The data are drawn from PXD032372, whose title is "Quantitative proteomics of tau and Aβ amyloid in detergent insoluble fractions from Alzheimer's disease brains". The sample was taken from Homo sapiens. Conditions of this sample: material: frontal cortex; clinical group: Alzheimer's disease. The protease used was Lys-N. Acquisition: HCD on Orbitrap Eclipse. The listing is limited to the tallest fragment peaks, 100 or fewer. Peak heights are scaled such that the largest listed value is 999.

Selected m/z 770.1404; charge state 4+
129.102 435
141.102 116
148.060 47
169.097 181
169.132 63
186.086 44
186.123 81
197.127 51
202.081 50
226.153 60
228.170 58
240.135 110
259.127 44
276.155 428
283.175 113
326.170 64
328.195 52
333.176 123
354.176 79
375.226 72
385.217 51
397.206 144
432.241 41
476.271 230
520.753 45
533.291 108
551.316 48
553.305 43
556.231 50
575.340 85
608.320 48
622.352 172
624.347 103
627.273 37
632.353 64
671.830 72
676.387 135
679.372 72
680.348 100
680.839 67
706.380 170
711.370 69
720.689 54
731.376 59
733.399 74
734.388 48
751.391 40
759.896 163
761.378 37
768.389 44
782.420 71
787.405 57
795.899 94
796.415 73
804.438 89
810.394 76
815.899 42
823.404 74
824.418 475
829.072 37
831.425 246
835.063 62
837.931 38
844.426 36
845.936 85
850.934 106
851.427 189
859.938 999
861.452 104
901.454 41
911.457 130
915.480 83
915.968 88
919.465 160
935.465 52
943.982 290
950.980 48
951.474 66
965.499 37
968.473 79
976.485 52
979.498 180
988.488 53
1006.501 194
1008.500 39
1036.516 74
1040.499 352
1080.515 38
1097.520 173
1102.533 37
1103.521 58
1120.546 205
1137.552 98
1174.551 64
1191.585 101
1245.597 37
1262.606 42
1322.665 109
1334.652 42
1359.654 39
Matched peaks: 141.10 [int. PA-CO], 148.06 [y1], 169.10 [int. PA], 169.13 [int. PV-CO], 186.09 [int. QG], 197.13 [int. PV], 202.08 [int. NS], 228.17 [int. VK], 240.14 [int. PAA], 259.13 [y2-NH3], 276.16 [y2], 283.18 [int. PK[Carbamidomethyl]], 326.17 [int. PVE], 328.20 [b3], 354.18 [int. AQGP], 375.23 [y3], 385.22 [b4], 397.21 [int. PVEA], 476.27 [y4], 520.75 [b11++], 553.31 [b6], 556.23 [int. PAANSD], 575.34 [y5], 624.35 [b7], 671.83 [y13-NH3++], 676.39 [y6], 679.37 [int. PK[Carbamidomethyl]PVEA], 680.35 [y13++], 711.37 [b8], 751.39 [b15-NH3++], 759.90 [b15++], 782.42 [b9], 787.41 [y7-NH3], 804.44 [y7], 815.90 [b16-NH3++], 824.42 [b16++], 835.06 [b25+++], 850.93 [b17-H2O++], 851.43 [b17-NH3++], 859.94 [b17++], 901.45 [y8-H2O], 911.46 [b10], 919.47 [y8], 935.47 [b19-NH3++], 943.98 [b19++], 979.50 [b20++], 988.49 [y9-H2O], 1006.50 [y9], 1036.52 [b21++], 1040.50 [b11], 1102.53 [y10-H2O], 1103.52 [y10-NH3], 1120.55 [y10], 1137.55 [b12], 1174.55 [y11-NH3], 1191.59 [y11], 1245.60 [y12-NH3], 1262.61 [y12], 1322.67 [b13], 1359.65 [y13]
Interpretation: KAQGPAASAEEPK[Carbamidomethyl]PVEAPAANSDQTVTVKE
Confidence: tentative
Close rivals: KAQGPAASAEE[Carbamidomethyl]PKPVEAPAANSDQTVTVKE [doubtful]
Too few site-determining ions to place the modification firmly.
Precursor neutral mass: 3076.532 Da